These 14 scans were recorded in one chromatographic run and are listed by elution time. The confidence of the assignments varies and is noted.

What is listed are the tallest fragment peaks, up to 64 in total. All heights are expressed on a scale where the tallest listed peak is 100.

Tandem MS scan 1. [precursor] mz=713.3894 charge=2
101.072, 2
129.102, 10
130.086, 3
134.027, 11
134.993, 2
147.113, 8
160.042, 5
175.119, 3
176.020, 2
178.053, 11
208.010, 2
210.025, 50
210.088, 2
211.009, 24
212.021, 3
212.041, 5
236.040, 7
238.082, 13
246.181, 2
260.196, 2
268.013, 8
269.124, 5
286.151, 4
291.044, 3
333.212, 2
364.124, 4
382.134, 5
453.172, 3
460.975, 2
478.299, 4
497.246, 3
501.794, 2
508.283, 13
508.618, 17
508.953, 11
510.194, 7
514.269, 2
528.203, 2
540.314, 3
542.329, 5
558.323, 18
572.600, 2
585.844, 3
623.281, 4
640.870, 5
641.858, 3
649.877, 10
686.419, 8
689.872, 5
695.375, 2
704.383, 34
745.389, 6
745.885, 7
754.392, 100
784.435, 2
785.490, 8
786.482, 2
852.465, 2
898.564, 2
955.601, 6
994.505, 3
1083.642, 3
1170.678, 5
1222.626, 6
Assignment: unknown

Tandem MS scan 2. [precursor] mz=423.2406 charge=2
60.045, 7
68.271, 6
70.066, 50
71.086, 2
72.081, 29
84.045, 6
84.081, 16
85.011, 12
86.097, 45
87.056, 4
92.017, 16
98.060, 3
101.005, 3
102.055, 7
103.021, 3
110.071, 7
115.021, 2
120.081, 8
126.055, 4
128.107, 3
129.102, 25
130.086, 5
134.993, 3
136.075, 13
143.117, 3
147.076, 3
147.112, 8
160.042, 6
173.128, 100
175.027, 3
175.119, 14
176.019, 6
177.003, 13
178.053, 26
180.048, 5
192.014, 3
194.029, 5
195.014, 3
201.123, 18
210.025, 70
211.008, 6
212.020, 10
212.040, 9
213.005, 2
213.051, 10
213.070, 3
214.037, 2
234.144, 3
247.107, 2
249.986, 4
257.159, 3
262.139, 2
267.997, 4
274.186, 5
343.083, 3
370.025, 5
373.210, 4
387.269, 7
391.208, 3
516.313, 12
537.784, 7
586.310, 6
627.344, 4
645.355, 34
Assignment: SIEEIVR [85%]
Calculated monoisotopic mass: 844.4654 Da | Share of listed intensity explained: 41%
Annotated peaks:
60.045, 7 a1
68.271, 6 unassigned
70.066, 50 unassigned
71.086, 2 unassigned
72.081, 29 imm. V
84.045, 6 imm. E-H2O
84.081, 16 unassigned
85.011, 12 unassigned
86.097, 45 imm. L/I
87.056, 4 unassigned
92.017, 16 unassigned
98.060, 3 unassigned
101.005, 3 unassigned
102.055, 7 imm. E
103.021, 3 unassigned
110.071, 7 unassigned
115.021, 2 unassigned
120.081, 8 unassigned
126.055, 4 unassigned
128.107, 3 unassigned
129.102, 25 unassigned
130.086, 5 unassigned
134.993, 3 unassigned
136.075, 13 unassigned
143.117, 3 unassigned
147.076, 3 unassigned
147.112, 8 unassigned
160.042, 6 unassigned
173.128, 100 a2
175.027, 3 unassigned
175.119, 14 y1
176.019, 6 unassigned
177.003, 13 unassigned
178.053, 26 unassigned
180.048, 5 unassigned
192.014, 3 unassigned
194.029, 5 unassigned
195.014, 3 unassigned
201.123, 18 b2
210.025, 70 unassigned
211.008, 6 unassigned
212.020, 10 unassigned
212.040, 9 unassigned
213.005, 2 unassigned
213.051, 10 unassigned
213.070, 3 unassigned
214.037, 2 unassigned
234.144, 3 unassigned
247.107, 2 unassigned
249.986, 4 unassigned
257.159, 3 y2-NH3
262.139, 2 unassigned
267.997, 4 unassigned
274.186, 5 y2
343.083, 3 unassigned
370.025, 5 unassigned
373.210, 4 unassigned
387.269, 7 y3
391.208, 3 unassigned
516.313, 12 y4
537.784, 7 unassigned
586.310, 6 unassigned
627.344, 4 y5-H2O
645.355, 34 y5

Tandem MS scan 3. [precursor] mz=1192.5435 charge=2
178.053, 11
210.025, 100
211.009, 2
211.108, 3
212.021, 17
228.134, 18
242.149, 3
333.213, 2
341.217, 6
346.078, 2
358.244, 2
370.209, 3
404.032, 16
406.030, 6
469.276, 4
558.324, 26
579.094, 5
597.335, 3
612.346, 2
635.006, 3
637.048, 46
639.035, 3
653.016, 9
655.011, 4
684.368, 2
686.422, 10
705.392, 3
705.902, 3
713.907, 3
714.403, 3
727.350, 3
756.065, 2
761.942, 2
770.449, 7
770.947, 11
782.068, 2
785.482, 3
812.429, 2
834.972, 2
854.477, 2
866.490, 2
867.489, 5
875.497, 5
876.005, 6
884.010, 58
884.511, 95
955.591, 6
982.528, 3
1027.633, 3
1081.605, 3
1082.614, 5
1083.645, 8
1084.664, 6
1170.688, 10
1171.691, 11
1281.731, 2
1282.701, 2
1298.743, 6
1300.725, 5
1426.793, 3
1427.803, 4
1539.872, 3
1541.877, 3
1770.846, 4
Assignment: no peptide assigned

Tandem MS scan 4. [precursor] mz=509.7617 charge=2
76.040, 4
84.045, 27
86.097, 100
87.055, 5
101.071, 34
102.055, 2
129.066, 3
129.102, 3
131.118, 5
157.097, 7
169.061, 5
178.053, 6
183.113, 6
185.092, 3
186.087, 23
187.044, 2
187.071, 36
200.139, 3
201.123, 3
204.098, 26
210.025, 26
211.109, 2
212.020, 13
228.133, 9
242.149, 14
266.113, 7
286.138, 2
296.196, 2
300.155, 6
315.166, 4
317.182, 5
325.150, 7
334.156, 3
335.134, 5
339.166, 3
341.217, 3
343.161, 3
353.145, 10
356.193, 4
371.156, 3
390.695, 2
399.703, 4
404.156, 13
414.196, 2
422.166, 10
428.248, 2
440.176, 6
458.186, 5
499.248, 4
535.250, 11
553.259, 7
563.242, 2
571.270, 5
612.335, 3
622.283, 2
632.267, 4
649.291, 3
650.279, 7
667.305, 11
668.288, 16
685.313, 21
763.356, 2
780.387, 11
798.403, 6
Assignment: unknown

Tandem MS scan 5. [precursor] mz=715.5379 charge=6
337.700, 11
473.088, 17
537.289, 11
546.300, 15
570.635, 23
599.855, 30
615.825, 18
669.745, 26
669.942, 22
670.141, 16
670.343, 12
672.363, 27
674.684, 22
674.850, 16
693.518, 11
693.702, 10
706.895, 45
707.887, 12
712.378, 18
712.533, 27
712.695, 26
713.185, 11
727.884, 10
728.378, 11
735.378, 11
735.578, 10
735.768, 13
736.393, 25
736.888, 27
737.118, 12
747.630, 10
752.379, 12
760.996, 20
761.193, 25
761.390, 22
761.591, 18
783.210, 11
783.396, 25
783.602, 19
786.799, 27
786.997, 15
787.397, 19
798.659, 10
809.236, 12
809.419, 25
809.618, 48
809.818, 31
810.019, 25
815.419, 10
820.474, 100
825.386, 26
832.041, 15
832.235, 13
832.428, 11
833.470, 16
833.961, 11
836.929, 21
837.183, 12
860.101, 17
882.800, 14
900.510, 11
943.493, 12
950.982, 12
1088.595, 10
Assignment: not identified

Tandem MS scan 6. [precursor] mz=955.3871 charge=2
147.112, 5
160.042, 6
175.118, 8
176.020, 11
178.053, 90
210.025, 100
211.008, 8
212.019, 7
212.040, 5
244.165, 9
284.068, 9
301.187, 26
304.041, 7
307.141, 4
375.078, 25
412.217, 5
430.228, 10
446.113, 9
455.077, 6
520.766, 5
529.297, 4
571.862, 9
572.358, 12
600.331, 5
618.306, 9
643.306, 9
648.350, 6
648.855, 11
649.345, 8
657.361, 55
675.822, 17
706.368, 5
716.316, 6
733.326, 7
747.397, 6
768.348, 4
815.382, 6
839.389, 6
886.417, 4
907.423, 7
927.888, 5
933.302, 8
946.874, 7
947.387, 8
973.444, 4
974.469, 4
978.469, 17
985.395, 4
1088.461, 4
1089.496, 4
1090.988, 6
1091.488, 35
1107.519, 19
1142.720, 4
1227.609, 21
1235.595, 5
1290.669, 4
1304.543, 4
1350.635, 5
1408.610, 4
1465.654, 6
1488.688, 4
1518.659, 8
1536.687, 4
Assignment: no reliable match

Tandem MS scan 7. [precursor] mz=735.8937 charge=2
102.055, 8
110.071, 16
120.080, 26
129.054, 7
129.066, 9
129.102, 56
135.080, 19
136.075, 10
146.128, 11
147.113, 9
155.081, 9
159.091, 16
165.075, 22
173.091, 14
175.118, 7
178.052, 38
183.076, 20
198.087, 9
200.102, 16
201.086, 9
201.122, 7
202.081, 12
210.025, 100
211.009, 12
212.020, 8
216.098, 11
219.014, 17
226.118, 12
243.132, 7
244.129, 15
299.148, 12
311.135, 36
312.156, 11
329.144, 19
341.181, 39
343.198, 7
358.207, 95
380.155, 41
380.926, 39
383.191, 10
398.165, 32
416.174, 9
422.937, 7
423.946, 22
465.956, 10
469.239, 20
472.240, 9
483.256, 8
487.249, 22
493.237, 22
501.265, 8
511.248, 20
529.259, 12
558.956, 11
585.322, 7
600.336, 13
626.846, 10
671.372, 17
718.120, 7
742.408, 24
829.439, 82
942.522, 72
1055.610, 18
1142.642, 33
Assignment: no peptide assigned

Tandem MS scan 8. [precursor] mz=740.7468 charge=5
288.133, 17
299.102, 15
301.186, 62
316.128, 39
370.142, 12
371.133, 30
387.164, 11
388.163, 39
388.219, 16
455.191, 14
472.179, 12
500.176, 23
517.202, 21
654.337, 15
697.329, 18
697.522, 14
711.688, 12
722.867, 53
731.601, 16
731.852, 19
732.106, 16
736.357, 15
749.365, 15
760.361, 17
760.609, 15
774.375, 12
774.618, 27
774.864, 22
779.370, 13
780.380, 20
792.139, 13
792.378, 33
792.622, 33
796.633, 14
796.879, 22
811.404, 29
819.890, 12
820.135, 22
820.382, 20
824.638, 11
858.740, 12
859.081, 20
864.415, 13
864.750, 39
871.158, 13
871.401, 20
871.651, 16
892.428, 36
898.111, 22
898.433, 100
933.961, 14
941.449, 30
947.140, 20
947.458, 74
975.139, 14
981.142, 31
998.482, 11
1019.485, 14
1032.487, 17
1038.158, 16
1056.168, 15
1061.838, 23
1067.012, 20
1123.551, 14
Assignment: no confident match

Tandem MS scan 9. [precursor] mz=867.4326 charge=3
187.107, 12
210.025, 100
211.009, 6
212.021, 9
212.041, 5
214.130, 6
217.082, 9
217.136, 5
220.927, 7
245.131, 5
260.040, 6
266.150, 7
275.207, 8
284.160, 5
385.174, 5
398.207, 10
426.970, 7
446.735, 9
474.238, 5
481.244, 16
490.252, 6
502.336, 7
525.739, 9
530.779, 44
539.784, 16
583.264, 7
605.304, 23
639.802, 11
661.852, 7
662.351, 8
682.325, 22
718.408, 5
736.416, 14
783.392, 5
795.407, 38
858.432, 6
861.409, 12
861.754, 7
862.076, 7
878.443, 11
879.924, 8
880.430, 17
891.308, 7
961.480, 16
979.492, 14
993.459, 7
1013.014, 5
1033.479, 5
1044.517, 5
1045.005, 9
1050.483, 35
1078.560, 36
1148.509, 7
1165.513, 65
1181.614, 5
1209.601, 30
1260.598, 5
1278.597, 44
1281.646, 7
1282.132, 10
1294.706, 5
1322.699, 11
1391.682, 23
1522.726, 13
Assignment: GRPNAADLPSVMLLNGDC[+57.0215]SENLKK selected as M+1 [90%]
Calculated monoisotopic mass: 2598.2894 Da | Share of listed intensity explained: 51%
Annotated peaks:
187.107, 12 int. SV
210.025, 100 unassigned
211.009, 6 unassigned
212.021, 9 unassigned
212.041, 5 unassigned
214.130, 6 b2
217.082, 9 int. SE
217.136, 5 int. ML-CO
220.927, 7 unassigned
245.131, 5 int. ML
260.040, 6 unassigned
266.150, 7 int. PSV-H2O
275.207, 8 y2
284.160, 5 int. PSV
385.174, 5 unassigned
398.207, 10 b8^2
426.970, 7 unassigned
446.735, 9 b9^2
474.238, 5 unassigned
481.244, 16 b10-H2O^2
490.252, 6 b10^2
502.336, 7 y4
525.739, 9 y9^2
530.779, 44 b11-H2O^2
539.784, 16 b11^2
583.264, 7 unassigned
605.304, 23 b12^2
639.802, 11 unassigned
661.852, 7 b13^2
662.351, 8 b13^2 13C
682.325, 22 b7
718.408, 5 y6
736.416, 14 unassigned
783.392, 5 unassigned
795.407, 38 b8
858.432, 6 unassigned
861.409, 12 y7-NH3
861.754, 7 unassigned
862.076, 7 unassigned
878.443, 11 y7
879.924, 8 unassigned
880.430, 17 unassigned
891.308, 7 unassigned
961.480, 16 b10-H2O
979.492, 14 b10
993.459, 7 y8
1013.014, 5 unassigned
1033.479, 5 unassigned
1044.517, 5 unassigned
1045.005, 9 unassigned
1050.483, 35 y9
1078.560, 36 b11
1148.509, 7 unassigned
1165.513, 65 unassigned
1181.614, 5 a12
1209.601, 30 b12
1260.598, 5 y11-NH3
1278.597, 44 unassigned
1281.646, 7 unassigned
1282.132, 10 unassigned
1294.706, 5 unassigned
1322.699, 11 b13
1391.682, 23 unassigned
1522.726, 13 unassigned

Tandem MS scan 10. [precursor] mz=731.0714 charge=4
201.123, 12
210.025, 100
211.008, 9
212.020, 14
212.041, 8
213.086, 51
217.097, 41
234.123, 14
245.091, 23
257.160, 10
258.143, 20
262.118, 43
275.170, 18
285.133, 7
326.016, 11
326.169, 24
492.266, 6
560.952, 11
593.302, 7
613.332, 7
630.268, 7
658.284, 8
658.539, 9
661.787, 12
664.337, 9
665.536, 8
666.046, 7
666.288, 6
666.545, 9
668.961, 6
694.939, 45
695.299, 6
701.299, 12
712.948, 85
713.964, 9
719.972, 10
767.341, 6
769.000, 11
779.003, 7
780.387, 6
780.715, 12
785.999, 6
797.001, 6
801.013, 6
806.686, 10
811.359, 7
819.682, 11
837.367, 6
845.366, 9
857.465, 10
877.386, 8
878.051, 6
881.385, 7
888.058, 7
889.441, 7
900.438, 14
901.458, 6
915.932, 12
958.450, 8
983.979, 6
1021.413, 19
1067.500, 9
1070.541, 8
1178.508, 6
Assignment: unidentified

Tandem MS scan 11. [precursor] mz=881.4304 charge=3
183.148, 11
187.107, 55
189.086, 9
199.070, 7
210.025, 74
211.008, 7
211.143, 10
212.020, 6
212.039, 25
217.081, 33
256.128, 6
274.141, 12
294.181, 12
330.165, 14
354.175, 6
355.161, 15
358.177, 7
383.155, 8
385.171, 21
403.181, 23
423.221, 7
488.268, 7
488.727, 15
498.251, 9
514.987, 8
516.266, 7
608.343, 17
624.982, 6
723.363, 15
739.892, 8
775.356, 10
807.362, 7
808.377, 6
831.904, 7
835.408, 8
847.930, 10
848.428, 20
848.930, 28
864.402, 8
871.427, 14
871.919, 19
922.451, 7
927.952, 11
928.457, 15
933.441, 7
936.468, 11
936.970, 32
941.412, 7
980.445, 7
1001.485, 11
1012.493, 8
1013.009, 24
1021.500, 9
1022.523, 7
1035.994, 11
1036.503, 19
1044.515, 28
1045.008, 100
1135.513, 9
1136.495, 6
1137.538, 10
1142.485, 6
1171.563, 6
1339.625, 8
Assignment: none found

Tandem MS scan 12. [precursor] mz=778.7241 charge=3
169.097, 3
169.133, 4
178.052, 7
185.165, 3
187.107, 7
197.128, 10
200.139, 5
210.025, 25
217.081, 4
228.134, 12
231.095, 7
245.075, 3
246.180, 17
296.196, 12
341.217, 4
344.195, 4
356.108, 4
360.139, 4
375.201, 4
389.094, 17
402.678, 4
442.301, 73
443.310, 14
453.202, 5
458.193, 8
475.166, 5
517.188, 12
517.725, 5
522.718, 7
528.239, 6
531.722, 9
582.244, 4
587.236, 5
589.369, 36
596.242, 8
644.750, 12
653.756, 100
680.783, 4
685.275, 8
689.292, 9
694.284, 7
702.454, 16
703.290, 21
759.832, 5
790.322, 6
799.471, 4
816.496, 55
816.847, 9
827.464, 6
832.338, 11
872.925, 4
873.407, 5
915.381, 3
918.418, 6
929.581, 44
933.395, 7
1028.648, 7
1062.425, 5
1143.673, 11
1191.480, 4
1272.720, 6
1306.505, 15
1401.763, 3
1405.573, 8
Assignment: VLRYQREIQGGYMDMYRR [30%]
Annotated peaks:
169.097, 3 unassigned
169.133, 4 unassigned
178.052, 7 unassigned
185.165, 3 a2
187.107, 7 unassigned
197.128, 10 unassigned
200.139, 5 unassigned
210.025, 25 unassigned
217.081, 4 unassigned
228.134, 12 unassigned
231.095, 7 unassigned
245.075, 3 unassigned
246.180, 17 unassigned
296.196, 12 unassigned
341.217, 4 unassigned
344.195, 4 unassigned
356.108, 4 unassigned
360.139, 4 unassigned
375.201, 4 unassigned
389.094, 17 unassigned
402.678, 4 unassigned
442.301, 73 unassigned
443.310, 14 unassigned
453.202, 5 unassigned
458.193, 8 unassigned
475.166, 5 unassigned
517.188, 12 unassigned
517.725, 5 y7^2
522.718, 7 unassigned
528.239, 6 unassigned
531.722, 9 unassigned
582.244, 4 unassigned
587.236, 5 unassigned
589.369, 36 unassigned
596.242, 8 unassigned
644.750, 12 unassigned
653.756, 100 unassigned
680.783, 4 unassigned
685.275, 8 unassigned
689.292, 9 unassigned
694.284, 7 unassigned
702.454, 16 unassigned
703.290, 21 unassigned
759.832, 5 y12^2
790.322, 6 unassigned
799.471, 4 b6-NH3
816.496, 55 b6
816.847, 9 unassigned
827.464, 6 unassigned
832.338, 11 unassigned
872.925, 4 unassigned
873.407, 5 unassigned
915.381, 3 unassigned
918.418, 6 unassigned
929.581, 44 unassigned
933.395, 7 unassigned
1028.648, 7 unassigned
1062.425, 5 unassigned
1143.673, 11 unassigned
1191.480, 4 unassigned
1272.720, 6 unassigned
1306.505, 15 unassigned
1401.763, 3 unassigned
1405.573, 8 unassigned

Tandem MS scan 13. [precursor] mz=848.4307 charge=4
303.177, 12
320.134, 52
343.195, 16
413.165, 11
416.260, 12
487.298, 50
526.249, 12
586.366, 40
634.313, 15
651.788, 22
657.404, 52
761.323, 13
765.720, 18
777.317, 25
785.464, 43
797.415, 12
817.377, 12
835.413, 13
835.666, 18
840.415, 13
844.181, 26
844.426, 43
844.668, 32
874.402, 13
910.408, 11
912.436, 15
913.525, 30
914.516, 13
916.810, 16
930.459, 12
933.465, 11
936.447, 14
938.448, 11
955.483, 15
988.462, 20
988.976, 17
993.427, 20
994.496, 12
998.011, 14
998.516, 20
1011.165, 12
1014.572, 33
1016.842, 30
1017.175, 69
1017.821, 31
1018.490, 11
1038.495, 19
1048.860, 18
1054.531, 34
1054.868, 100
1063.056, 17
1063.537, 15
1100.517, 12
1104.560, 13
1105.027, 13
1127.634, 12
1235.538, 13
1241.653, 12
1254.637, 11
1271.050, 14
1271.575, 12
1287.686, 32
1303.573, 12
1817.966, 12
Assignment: TQLGEDHEKTKESSEYLKC[+57.0215]LTQQAVALQR [99%]
Calculated monoisotopic mass: 3389.6885 Da | Share of listed intensity explained: 52%
Annotated peaks:
303.177, 12 y2
320.134, 52 unassigned
343.195, 16 b3
413.165, 11 unassigned
416.260, 12 y3
487.298, 50 y4
526.249, 12 unassigned
586.366, 40 y5
634.313, 15 b11^2
651.788, 22 unassigned
657.404, 52 y6
761.323, 13 unassigned
765.720, 18 unassigned
777.317, 25 unassigned
785.464, 43 y7
797.415, 12 unassigned
817.377, 12 unassigned
835.413, 13 unassigned
835.666, 18 unassigned
840.415, 13 unassigned
844.181, 26 p-NH3^4
844.426, 43 p-NH3^4 13C
844.668, 32 unassigned
874.402, 13 unassigned
910.408, 11 unassigned
912.436, 15 unassigned
913.525, 30 y8
914.516, 13 unassigned
916.810, 16 unassigned
930.459, 12 unassigned
933.465, 11 unassigned
936.447, 14 unassigned
938.448, 11 unassigned
955.483, 15 unassigned
988.462, 20 b17^2
988.976, 17 unassigned
993.427, 20 unassigned
994.496, 12 unassigned
998.011, 14 y17^2
998.516, 20 y17^2 13C
1011.165, 12 unassigned
1014.572, 33 y9
1016.842, 30 y26^3
1017.175, 69 y26^3 13C
1017.821, 31 unassigned
1018.490, 11 unassigned
1038.495, 19 b9
1048.860, 18 unassigned
1054.531, 34 y27^3
1054.868, 100 y27^3 13C
1063.056, 17 unassigned
1063.537, 15 unassigned
1100.517, 12 unassigned
1104.560, 13 unassigned
1105.027, 13 unassigned
1127.634, 12 y10
1235.538, 13 unassigned
1241.653, 12 unassigned
1254.637, 11 unassigned
1271.050, 14 unassigned
1271.575, 12 unassigned
1287.686, 32 y11
1303.573, 12 unassigned
1817.966, 12 unassigned

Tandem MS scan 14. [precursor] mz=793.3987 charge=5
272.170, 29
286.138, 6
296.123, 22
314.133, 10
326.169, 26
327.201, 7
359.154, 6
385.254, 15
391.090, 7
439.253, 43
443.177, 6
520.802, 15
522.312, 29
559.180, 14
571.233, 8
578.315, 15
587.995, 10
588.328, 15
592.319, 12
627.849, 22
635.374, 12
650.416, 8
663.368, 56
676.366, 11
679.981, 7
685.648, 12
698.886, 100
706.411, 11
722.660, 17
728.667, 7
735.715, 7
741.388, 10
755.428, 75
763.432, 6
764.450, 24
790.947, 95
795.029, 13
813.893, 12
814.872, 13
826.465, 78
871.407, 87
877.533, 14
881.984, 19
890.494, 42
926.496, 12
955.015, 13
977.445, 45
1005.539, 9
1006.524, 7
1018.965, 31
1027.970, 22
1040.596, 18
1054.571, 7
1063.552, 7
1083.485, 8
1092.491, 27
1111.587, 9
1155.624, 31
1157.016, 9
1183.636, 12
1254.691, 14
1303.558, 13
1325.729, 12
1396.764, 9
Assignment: unassigned

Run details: Species listed for the study: Homo sapiens and Mus musculus. Protease: trypsin. Acquisition instrument: Q Exactive.